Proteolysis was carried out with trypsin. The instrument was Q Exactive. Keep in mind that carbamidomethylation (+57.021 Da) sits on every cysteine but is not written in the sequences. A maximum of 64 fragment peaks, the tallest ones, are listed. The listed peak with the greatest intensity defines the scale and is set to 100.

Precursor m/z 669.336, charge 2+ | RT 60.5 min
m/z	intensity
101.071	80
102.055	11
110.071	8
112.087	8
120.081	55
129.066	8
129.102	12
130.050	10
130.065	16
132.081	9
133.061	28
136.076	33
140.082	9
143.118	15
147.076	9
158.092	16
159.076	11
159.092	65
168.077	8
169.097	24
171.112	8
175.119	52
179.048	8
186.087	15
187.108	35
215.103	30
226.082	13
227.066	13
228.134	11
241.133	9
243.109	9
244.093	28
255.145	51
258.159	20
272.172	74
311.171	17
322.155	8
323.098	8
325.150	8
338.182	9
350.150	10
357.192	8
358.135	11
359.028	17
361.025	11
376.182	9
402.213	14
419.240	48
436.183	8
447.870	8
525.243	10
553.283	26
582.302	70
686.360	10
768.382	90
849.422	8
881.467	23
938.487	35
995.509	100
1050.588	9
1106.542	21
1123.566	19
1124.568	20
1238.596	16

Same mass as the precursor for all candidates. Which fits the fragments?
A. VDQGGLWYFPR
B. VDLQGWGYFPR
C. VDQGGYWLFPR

A, sequence VDQGGLWYFPR.

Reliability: very high, 99%
Peak identities:
101.071: imm Q
112.087: imm R-NH3
120.081: imm F
136.076: imm Y
143.118: internal-GL-CO
158.092: y(1)-NH3
159.092: imm W
171.112: internal-GL
175.119: y(1)
186.087: internal-QG
187.108: a(2)
215.103: b(2)
228.134: internal-GGL
243.109: internal-QGG
244.093: internal-DQ
255.145: y(2)-NH3
272.172: y(2)
322.155: internal-WY-CO
325.150: b(3)-H2O
350.150: internal-WY
357.192: internal-GLW
358.135: internal-DQGG
376.182: y(5)-NH3^2+
402.213: y(3)-NH3
419.240: y(3)
582.302: y(4)
768.382: y(5)
881.467: y(6)
938.487: y(7)
995.509: y(8)
1106.542: y(9)-NH3
1123.566: y(9)
1124.568: y(9) iso1
1238.596: y(10)